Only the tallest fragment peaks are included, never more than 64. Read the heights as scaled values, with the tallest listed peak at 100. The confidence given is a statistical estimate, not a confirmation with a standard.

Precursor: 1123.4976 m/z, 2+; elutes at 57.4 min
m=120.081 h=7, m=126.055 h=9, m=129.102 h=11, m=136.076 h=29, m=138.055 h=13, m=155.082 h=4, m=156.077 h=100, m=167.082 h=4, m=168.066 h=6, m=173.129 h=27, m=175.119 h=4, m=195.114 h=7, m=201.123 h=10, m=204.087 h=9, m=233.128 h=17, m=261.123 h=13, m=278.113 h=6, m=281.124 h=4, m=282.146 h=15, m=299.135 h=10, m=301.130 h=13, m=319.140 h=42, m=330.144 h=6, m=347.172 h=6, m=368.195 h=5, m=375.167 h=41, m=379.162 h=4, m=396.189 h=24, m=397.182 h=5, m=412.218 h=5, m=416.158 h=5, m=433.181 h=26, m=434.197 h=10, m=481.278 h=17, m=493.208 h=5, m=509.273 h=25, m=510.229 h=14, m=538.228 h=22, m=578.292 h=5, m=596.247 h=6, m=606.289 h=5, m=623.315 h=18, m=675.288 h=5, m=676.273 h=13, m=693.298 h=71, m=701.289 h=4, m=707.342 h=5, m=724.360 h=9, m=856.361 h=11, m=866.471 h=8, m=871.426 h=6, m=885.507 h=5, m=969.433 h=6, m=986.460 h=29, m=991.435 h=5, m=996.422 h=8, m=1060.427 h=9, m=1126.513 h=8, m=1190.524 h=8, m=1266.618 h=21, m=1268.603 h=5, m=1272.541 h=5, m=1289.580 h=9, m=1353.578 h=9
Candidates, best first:
* SLPPSNLNTFDGM[Oxidation]YPYNYH, very likely, 90%
Modifications: oxidation on M13; Molecular formula: C102H140N24O32S; Monoisotopic mass: 2244.9786 Da; Precursor error: +0.9 ppm; Explained intensity: 67%; Precursor neutral mass: 2244.981 Da; Order not fixed by the main ion series: S1-L2, P3-D11, G12-M13
Peak labels: y1 156.077, y2 319.140, y3 433.181, y4 596.247, y5 693.298, y6 856.361, y8 1060.427, b2 201.123, y2-H2O 301.130, y3-NH3 416.158, y5-NH3 676.273, y8-CH4SO 996.422, b6-H2O 578.292, a2 173.129, int PP 195.114, int YP-CO 233.128, int YP 261.123, int YN 278.113, int PSN-H2O 281.124, int PPS 282.146, int PSN 299.135, int PYN 375.167, int PPSN 396.189, int PSNL 412.218, int PPSNL 509.273, int YPYN 538.228, int PPSNLN 623.315, F immonium 120.081, Y immonium 136.076

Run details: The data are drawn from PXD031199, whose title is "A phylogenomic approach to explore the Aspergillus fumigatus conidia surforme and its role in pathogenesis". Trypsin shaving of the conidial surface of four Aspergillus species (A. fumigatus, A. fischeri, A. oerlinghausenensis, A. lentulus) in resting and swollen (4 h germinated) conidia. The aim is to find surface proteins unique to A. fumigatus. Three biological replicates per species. Sample details: material: conidial surface peptides (trypsin shaving); medium: potato dextrose agar. Proteins were cut into peptides with trypsin. Acquisition instrument: Q Exactive HF.